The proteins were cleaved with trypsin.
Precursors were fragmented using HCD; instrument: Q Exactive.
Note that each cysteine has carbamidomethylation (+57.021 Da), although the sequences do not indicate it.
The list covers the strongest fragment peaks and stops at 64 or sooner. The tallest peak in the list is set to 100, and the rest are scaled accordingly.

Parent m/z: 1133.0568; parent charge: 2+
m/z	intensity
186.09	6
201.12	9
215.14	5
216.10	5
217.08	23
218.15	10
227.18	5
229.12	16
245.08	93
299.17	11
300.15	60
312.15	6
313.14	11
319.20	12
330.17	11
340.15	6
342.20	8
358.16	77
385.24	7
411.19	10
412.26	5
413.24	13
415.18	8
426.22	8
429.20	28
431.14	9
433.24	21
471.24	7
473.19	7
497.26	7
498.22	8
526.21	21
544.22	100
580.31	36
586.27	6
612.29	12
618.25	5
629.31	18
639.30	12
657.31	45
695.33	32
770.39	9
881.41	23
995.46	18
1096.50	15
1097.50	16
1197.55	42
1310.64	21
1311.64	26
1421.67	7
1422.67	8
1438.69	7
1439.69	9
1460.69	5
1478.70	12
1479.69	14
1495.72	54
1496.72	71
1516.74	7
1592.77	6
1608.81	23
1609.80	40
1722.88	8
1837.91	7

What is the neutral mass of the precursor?
Taking the proton mass 1.00728 off the m/z and then multiplying by 2 gives 2264.099 Da.

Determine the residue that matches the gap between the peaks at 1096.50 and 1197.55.
The step is 101.05; threonine (T) has residue mass 101.05 and matches it.

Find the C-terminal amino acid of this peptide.
It is lysine (K).

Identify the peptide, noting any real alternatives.
1) DEIADIIGQITTNWDFNTAK (0.99)

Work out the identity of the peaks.
186.09 (int GQ), 201.12 (y2-NH3), 215.14 (int IT), 216.10 (int TN), 217.08 (a2), 218.15 (y2), 227.18 (int II), 229.12 (int DI), 245.08 (b2), 299.17 (int IGQ), 300.15 (int IAD), 319.20 (y3), 330.17 (a3), 340.15 (b3-H2O), 342.20 (int DII), 358.16 (b3), 411.19 (b4-H2O), 412.26 (int IIGQ), 413.24 (int IADI), 429.20 (b4), 433.24 (y4), 526.21 (b5-H2O), 544.22 (b5), 580.31 (y5), 629.31 (a6), 639.30 (b6-H2O), 657.31 (b6), 695.33 (y6), 770.39 (b7), 881.41 (y7), 995.46 (y8), 1096.50 (y9), 1097.50 (y9 13C), 1197.55 (y10), 1310.64 (y11), 1311.64 (y11 13C), 1421.67 (y12-NH3), 1422.67 (y12-NH3 13C), 1438.69 (y12), 1439.69 (y12 13C), 1478.70 (y13-NH3), 1479.69 (y13-NH3 13C), 1495.72 (y13), 1496.72 (y13 13C), 1608.81 (y14), 1609.80 (y14 13C)

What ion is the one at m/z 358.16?
m/z 358.16 corresponds to b3, i.e. the first 3 residues (DEI), charge 1+.